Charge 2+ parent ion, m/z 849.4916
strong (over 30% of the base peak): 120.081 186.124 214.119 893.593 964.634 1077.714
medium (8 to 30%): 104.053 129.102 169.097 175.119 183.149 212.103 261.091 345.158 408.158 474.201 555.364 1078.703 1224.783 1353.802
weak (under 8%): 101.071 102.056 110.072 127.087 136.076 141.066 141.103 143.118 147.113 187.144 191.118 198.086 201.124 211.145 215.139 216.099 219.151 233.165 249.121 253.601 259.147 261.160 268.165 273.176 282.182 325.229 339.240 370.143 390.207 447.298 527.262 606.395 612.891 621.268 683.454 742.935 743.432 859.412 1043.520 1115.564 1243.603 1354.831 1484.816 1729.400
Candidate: NVMEFLAPLKPVAIR, probability 0.99
Mods: none
Molecular formula: C79H132N20O19S
Calculated monoisotopic mass: 1696.9698 Da
Error: -0.7 ppm
Bond coverage: 9 of 14
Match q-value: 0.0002
Organism: Homo sapiens
Observed mass: 1696.969 Da
Residues the ladder does not order: N1-V2, P8-L9, P11-I14
Ion assignments:
175.12: y1
555.36: y5
683.45: y6
893.59: y8
447.30: y8^2+
964.63: y9
1077.71: y10
1224.78: y11
612.89: y11^2+
742.94: y13^2+
214.12: b2
345.16: b3
474.20: b4
621.27: b5
186.12: a2
141.10: internal AP-CO
169.10: internal AP
183.15: internal PL-CO
211.15: internal PL
233.17: internal FL-CO
261.09: internal ME
261.16: internal FL
268.17: internal PVA
282.18: internal LAP
339.24: internal PLK
408.16: internal MEF
606.40: internal PLKPVA
102.06: immonium E
104.05: immonium M
120.08: immonium F
743.43: y13^2+ isotope

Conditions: Organisms in this study: Escherichia coli and Homo sapiens. Cleaved with trypsin. Fragmentation: HCD.